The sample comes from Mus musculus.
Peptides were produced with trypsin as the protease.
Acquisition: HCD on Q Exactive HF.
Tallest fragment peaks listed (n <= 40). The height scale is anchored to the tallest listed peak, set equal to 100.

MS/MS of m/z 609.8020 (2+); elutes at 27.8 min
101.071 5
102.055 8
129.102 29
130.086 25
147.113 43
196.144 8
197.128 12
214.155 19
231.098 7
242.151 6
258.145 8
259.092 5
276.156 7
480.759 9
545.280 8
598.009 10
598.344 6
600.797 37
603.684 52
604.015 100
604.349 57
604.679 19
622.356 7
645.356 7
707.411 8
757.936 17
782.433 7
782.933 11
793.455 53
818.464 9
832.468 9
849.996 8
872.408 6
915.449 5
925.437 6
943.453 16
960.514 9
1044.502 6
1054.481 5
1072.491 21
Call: EESLREQAEK [high, 99%]
Calculated monoisotopic mass: 1217.5888 Da
Bond coverage: 5 of 9
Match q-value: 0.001
Protein: ATP-sensitive inward rectifier potassium channel 10 (Kcnj10, Q9JM63)
Species: Mus musculus
Observed mass: 1217.589 Da
Annotation:
| m/z | ion |
|---|---|
| 101.07 | imm(Q) |
| 102.06 | a1 |
| 129.10 | y1-H2O |
| 130.09 | y1-NH3 |
| 147.11 | y1 |
| 231.10 | a2 |
| 258.15 | y2-H2O |
| 259.09 | b2 |
| 276.16 | y2 |
| 480.76 | y8++ |
| 545.28 | y9++ |
| 600.80 | precursor-H2O++ |
| 872.41 | b7 |
| 915.45 | a8 |
| 925.44 | b8-H2O |
| 943.45 | b8 |
| 960.51 | y8 |
| 1044.50 | a9 |
| 1054.48 | b9-H2O |
| 1072.49 | b9 |